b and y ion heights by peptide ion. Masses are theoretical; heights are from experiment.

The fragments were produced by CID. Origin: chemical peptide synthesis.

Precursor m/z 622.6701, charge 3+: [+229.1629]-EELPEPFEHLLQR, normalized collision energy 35
303.178	30	y2
333.706	60	y5 2+
359.213	10	b1
398.227	20	y6 2+
416.262	140	y3
471.761	30	y7 2+
488.255	80	b2
520.288	999	y8 2+
529.346	150	y4
601.339	320	b3
633.336	10	y10 2+
666.405	200	y5
689.878	50	y11 2+
725.874	70	b10 2+
782.416	60	b11 2+
795.447	140	y6
827.435	639	b5
942.516	60	y7
1039.568	120	y8
1071.556	20	b7
1200.599	50	b8

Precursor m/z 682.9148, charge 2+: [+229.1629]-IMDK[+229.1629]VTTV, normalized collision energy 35
343.254	160	b1
446.271	10	y6 2+
473.793	260	b4 2+
474.295	220	b2
523.328	569	b5 2+
573.852	749	b6 2+
589.322	999	b3
624.375	569	b7 2+
776.508	839	y5
891.535	130	y6
946.580	20	b4
1022.575	320	y7
1045.648	40	b5
1146.696	10	b6

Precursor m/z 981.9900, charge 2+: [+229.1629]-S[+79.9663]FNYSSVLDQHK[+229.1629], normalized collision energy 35
376.276	480	y1
397.169	90	b1
513.335	170	y2
528.306	40	y7 2+
544.237	30	b2
571.822	40	y8 2+
641.393	999	y3
658.280	80	b3
710.375	20	y10 2+
756.420	300	y4
783.909	40	y11 2+
794.356	260	b11 2+
821.343	160	b4
869.504	330	y5
908.375	100	b5
968.573	90	y6
1055.605	190	y7
1094.476	60	b7
1142.637	220	y8
1207.560	150	b8
1305.700	210	y9
1322.587	819	b9
1419.743	100	y10
1450.645	80	b10
1566.811	190	y11
1587.704	100	b11

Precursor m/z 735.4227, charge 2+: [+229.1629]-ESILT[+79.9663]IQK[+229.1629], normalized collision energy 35
359.213	589	b1
376.276	999	y1
399.720	30	y4 2+
446.245	70	b2
456.262	10	y5 2+
504.334	350	y2
556.320	40	y7 2+
559.329	200	b3
617.418	699	y3
672.413	739	b4
798.432	90	y4
853.427	30	b5
911.516	100	y5
966.511	40	b6
1024.600	80	y6
1094.570	200	b7
1111.633	390	y7

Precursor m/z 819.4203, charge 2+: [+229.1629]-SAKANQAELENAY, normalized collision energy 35
367.161	40	y3
415.240	10	b6 2+
496.204	40	y4
515.280	10	b8 2+
516.334	50	b3
571.822	20	b9 2+
587.371	50	b4
609.288	60	y5
636.343	110	b10 2+
661.323	40	y12 2+
693.365	180	b11 2+
701.414	40	b5
728.883	999	b12 2+
738.330	50	y6
809.368	30	y7
829.473	60	b6
900.510	80	b7
937.426	20	y8
1029.553	140	b8
1051.469	20	y9
1122.506	20	y10
1142.637	140	b9
1271.679	150	b10

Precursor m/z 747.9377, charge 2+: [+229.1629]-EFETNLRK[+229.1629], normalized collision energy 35
359.213	180	b1
376.276	480	y1
430.779	210	y5 2+
495.301	30	y6 2+
506.281	50	b2
532.377	40	y2
560.303	140	b7 2+
568.835	999	y7 2+
635.324	310	b3
645.461	100	y3
736.371	130	b4
759.504	50	y4
850.414	80	b5
860.552	280	y5
963.498	60	b6
989.594	50	y6
1119.600	320	b7
1136.662	220	y7

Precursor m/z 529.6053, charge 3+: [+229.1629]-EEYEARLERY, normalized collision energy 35
338.182	74	y2
359.213	19	b1
404.227	999	y6 2+
467.225	37	y3
468.749	55	y7 2+
488.255	166	b2
504.253	74	b6 2+
550.280	148	y8 2+
580.309	74	y4
614.801	37	y9 2+
625.317	166	b8 2+
651.319	92	b3
780.361	555	b4

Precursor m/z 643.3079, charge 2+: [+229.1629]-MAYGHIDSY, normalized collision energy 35
269.113	30	y2
361.211	10	b1
395.199	450	b5 2+
432.248	120	b2
451.741	200	b6 2+
497.224	30	y4
509.255	999	b7 2+
552.771	999	b8 2+
595.311	70	b3
634.283	500	y5
652.333	140	b4
691.305	30	y6
789.392	250	b5
854.368	10	y7
902.476	100	b6
1017.503	10	b7

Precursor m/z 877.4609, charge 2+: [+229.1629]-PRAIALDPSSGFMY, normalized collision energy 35
313.122	10	y2
483.800	210	b7 2+
575.843	10	b9 2+
604.244	10	y5
619.359	10	b10 2+
647.869	120	b11 2+
667.445	30	b4
721.404	190	b12 2+
738.482	40	b5
786.924	330	b13 2+
788.328	539	y7
851.566	80	b6
903.355	10	y8
966.593	999	b7
1150.678	20	b9
1294.732	30	b11
1441.800	30	b12

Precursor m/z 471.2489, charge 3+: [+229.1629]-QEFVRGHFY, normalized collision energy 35
182.081	30	y1
329.150	100	y2
445.258	10	b5 2+
463.238	20	y7 2+
487.271	30	b2
542.298	999	b7 2+
615.833	260	b8 2+